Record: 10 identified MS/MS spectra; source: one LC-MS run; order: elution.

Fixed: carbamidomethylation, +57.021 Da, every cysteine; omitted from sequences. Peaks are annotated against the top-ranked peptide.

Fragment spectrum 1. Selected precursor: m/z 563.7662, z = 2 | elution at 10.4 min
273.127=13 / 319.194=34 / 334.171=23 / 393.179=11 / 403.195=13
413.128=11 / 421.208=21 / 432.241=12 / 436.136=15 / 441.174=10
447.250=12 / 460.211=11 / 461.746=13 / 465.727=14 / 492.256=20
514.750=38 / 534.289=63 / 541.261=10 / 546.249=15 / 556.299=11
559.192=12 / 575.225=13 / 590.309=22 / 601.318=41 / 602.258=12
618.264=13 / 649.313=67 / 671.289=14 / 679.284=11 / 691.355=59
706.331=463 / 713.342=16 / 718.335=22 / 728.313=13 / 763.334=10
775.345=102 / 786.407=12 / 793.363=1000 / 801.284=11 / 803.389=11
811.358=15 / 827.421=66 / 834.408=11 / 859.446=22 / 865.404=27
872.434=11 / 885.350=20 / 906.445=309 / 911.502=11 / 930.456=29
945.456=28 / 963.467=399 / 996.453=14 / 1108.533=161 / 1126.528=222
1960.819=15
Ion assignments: 319.194 y3 +TAK | 447.250 y4 +Q | 534.289 y5 +S | 649.313 y6 +D | 706.331 y7 +G | 793.363 y8 +S | 906.445 y9 +L | 963.467 y10 +G | 334.171 b3 +YGL | 421.208 b4 +S | 775.345 y8-H2O | 945.456 y10-H2O | 403.195 b4-H2O | 460.211 b5-H2O | 1126.528 p
Rank 1: YGLSGDSQTAK
Probability: 0.99
Other possibilities: n/a
Neutral mass: 1125.518 Da
Order taken from the database: T9-K11

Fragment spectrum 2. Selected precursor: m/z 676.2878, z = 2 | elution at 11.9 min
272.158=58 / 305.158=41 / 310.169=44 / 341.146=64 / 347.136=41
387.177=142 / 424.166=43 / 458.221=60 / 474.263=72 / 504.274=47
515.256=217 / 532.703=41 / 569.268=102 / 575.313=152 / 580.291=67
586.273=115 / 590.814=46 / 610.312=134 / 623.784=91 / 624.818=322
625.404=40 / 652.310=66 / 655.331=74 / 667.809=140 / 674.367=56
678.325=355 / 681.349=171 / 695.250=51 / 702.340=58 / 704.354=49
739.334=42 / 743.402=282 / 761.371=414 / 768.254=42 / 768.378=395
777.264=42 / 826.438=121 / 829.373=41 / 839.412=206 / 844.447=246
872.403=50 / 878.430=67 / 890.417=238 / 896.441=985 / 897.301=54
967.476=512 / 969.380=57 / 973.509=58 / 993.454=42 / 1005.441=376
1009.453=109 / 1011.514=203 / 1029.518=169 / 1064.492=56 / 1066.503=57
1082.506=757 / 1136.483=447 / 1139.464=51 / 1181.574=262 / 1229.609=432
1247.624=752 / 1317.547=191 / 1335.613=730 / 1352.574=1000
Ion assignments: 474.263 y4 | 575.313 y5 +T | 704.354 y6 +E | 761.371 y7 +G | 890.417 y8 +E | 1005.441 y9 +D | 1136.483 y10 +M | 347.136 b3 +SQM | 777.264 b7 | 872.403 y8-H2O
Rank 1: SQMDEGETAVER
Probability: 0.99
Other possibilities: n/a
Neutral mass: 1350.561 Da
Order taken from the database: S1-Q2, A9-R12

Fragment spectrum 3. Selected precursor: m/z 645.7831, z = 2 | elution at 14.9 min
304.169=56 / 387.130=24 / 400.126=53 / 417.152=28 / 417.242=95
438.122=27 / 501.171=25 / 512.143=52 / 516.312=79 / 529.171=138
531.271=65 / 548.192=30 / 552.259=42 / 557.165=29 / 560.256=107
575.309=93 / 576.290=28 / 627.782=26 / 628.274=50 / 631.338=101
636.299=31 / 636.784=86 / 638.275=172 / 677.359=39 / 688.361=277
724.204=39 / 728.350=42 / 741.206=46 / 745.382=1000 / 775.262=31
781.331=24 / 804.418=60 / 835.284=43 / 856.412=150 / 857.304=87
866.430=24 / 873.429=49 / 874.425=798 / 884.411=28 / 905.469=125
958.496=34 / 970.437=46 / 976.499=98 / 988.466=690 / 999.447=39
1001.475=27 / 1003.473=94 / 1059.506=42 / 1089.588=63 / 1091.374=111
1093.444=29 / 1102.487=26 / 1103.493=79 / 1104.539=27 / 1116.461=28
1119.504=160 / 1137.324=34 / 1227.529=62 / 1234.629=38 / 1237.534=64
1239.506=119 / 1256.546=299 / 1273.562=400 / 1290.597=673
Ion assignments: 417.242 y3 +LER | 516.312 y4 +V | 631.338 y5 +D | 688.361 y6 +G | 745.382 y7 +G | 874.425 y8 +E | 988.466 y9 +N | 1119.504 y10 +M | 560.256 y10²⁺ | 417.152 b4 | 775.262 b8 | 1116.461 b11 +VLE | 728.350 y7-NH3 | 856.412 y8-H2O | 1102.487 y10-NH3 | 400.126 b4-NH3 | 529.171 b5-NH3 | 857.304 b9-NH3 | 636.784 p-H2O²⁺
Rank 1: GNMNEGGDVLER
Probability: 0.99
Other possibilities: n/a
Neutral mass: 1289.552 Da
Order taken from the database: G1-N2, L10-E11
Probably mixed in: TTLATQTGTLER, charge 2, m/z 646.34; its peaks: 575.309 y5 | 804.418 y7 | 905.469 y8 | 976.499 y9 | 1089.588 y10

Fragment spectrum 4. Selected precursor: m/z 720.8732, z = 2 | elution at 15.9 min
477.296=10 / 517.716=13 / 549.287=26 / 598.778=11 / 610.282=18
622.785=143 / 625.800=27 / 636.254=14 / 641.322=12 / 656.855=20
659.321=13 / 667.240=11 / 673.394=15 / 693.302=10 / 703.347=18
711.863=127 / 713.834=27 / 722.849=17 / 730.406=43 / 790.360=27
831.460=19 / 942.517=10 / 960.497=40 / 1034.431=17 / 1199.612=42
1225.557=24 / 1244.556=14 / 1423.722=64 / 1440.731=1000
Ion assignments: 673.394 y6 | 730.406 y7 +G | 831.460 y8 +T | 960.497 y9 +E | 549.287 y10²⁺ +H | 610.282 b5 | 942.517 y9-H2O | 693.302 b6-H2O | 711.863 p-H2O²⁺ | 1440.731 p
Rank 1: ELTHETGTGNLLR
Probability: 0.90
Other possibilities: n/a
Neutral mass: 1439.732 Da
Order taken from the database: E1-T3, T8-R13

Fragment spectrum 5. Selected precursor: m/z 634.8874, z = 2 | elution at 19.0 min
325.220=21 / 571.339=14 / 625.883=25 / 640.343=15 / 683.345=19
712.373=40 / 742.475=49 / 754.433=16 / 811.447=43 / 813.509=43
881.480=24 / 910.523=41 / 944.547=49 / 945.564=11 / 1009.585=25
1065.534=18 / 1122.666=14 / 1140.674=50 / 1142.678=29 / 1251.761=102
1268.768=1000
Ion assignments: 742.475 y7 | 813.509 y8 +A | 944.547 y9 +M | 1140.674 y11 +PV | 325.220 b3 +KPV | 712.373 b7 | 811.447 b8 +V | 910.523 b9 +V | 1009.585 b10 +V | 1122.666 b11 +L | 625.883 p-H2O²⁺ | 1268.768 p
Rank 1: KPVMAGQVVVLK
Probability: 0.99
Other possibilities: n/a
Neutral mass: 1267.760 Da
Order taken from the database: P2-V3, G6-Q7

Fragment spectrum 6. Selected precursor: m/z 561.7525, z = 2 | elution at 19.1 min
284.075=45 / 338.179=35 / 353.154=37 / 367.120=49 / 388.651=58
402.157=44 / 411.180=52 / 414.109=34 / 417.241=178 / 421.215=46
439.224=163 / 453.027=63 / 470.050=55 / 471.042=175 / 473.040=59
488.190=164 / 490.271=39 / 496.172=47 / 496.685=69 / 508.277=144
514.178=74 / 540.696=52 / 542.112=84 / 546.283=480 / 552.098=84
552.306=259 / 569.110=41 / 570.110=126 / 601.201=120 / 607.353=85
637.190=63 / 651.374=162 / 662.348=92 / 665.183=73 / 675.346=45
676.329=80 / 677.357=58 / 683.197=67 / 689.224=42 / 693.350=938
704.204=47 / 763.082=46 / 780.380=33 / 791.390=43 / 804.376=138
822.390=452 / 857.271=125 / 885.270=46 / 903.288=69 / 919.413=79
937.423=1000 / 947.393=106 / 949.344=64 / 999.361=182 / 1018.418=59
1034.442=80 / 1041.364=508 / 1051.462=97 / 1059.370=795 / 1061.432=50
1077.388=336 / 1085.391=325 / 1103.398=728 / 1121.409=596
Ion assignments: 417.241 y3 +LER | 546.283 y4 +E | 693.350 y5 +F | 822.390 y6 +E | 937.423 y7 +D | 1051.462 y8 +N | 675.346 y5-H2O | 676.329 y5-NH3 | 804.376 y6-H2O | 919.413 y7-H2O | 1034.442 y8-NH3
Rank 1: ANDEFELER
Probability: 0.99
Other possibilities: n/a
Neutral mass: 1121.490 Da
Order taken from the database: L7-R9

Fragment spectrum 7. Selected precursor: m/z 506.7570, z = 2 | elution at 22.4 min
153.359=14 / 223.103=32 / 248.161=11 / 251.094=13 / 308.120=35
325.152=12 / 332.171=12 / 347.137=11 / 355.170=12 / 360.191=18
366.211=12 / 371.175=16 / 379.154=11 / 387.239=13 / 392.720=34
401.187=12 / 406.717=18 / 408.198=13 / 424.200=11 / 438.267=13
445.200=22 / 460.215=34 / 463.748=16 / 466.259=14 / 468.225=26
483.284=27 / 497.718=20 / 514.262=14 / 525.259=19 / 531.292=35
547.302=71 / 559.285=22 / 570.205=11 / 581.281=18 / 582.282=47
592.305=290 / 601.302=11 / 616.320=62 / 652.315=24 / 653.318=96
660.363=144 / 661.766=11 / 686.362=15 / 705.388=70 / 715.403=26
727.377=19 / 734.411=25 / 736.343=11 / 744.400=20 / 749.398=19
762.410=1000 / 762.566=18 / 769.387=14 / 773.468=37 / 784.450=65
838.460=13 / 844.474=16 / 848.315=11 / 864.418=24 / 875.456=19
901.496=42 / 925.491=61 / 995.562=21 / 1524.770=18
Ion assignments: 592.305 y6 | 705.388 y7 +L | 762.410 y8 +G | 308.120 b3 +SYG | 744.400 y8-H2O | 223.103 a2
Rank 1: SYGLSMAVGK
Probability: 0.90
Other possibilities: n/a
Neutral mass: 1011.499 Da
Order taken from the database: S1-Y2, S5-K10

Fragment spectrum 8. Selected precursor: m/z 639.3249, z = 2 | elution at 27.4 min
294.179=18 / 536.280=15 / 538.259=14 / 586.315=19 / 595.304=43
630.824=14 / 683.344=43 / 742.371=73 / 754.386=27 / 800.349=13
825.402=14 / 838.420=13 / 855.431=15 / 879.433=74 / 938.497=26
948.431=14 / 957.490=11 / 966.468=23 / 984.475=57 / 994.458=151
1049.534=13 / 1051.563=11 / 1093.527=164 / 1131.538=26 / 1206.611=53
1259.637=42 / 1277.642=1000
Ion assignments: 294.179 y2 +FK | 595.304 y5 +ATE | 742.371 y6 +F | 879.433 y7 +H | 994.458 y8 +D | 1093.527 y9 +V | 1206.611 y10 +L | 536.280 b5 | 683.344 b6 +F | 754.386 b7 +A | 855.431 b8 +T | 984.475 b9 +E | 1131.538 b10 +F | 538.259 y9-H2O²⁺ | 966.468 b9-H2O | 1277.642 p
Rank 1: ALVDHFATEFK
Probability: 0.99
Other possibilities: n/a
Neutral mass: 1276.635 Da
Order taken from the database: none

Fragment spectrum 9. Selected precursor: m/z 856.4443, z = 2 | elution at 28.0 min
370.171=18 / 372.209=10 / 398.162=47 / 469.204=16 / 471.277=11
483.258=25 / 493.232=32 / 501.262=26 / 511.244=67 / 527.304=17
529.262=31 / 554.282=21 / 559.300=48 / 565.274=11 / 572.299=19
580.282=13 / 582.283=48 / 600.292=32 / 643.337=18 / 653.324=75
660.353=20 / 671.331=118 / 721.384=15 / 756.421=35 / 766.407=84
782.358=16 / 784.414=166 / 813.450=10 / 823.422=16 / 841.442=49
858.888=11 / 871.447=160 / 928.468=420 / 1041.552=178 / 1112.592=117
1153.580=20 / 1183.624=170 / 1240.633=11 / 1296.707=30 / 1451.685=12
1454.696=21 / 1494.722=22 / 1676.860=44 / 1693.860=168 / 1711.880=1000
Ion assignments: 559.300 y5 | 660.353 y6 +T | 871.447 y8 +PN | 928.468 y9 +G | 1041.552 y10 +L | 1112.592 y11 +A | 1183.624 y12 +A | 1296.707 y13 +I | 529.262 b6 | 600.292 b7 +A | 671.331 b8 +A | 784.414 b9 +L | 841.442 b10 +G | 1153.580 b13 +PNT | 398.162 b5-H2O | 511.244 b6-H2O | 582.283 b7-H2O | 653.324 b8-H2O | 766.407 b9-H2O | 823.422 b10-H2O | 501.262 a6 | 572.299 a7 | 643.337 a8 | 756.421 a9 | 1711.880 p | 370.171 int. GPNT
Rank 1: EGAGTIAALGPNTPSDLK
Probability: 0.90
Other possibilities: n/a
Neutral mass: 1710.874 Da
Order taken from the database: E1-T5, P11-N12, P14-K18

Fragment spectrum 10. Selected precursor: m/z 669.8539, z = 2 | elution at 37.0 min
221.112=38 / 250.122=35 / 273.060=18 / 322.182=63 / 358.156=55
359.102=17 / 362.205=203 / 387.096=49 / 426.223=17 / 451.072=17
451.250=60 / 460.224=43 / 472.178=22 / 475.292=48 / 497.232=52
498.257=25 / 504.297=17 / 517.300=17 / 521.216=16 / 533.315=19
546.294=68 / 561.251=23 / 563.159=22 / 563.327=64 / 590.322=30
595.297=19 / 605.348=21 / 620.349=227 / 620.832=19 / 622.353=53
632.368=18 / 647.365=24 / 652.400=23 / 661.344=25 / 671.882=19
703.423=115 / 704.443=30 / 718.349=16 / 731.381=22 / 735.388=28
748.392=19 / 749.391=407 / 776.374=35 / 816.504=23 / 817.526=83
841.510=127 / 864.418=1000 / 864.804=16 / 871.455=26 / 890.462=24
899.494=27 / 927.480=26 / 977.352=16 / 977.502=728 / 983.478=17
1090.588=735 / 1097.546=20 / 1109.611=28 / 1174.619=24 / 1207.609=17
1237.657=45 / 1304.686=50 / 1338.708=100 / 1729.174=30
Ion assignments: 322.182 y2 +FR | 563.327 y4 +LQ | 620.349 y5 +G | 749.391 y6 +E | 864.418 y7 +D | 977.502 y8 +L | 1090.588 y9 +L | 1237.657 y10 +F | 362.205 b3 +TFL | 475.292 b4 +L | 590.322 b5 +D | 776.374 b7 +EG | 546.294 y4-NH3 | 731.381 y6-H2O | 871.455 b8-H2O | 661.344 p-NH3²⁺ | 1338.708 p
Rank 1: TFLLDEGLQFR
Probability: 0.99
Other possibilities: n/a
Neutral mass: 1337.693 Da
Order taken from the database: L8-Q9, F10-R11

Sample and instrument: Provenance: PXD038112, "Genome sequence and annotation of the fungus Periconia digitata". The sample analysed here came from Periconia digitata. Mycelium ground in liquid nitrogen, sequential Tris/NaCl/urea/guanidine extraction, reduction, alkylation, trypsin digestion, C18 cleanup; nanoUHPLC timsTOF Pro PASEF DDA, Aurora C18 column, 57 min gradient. Recorded for this sample: strain: Y3 (CNCM I-4278); material: mycelium. Digestion was done with trypsin. Data acquired on timsTOF Pro.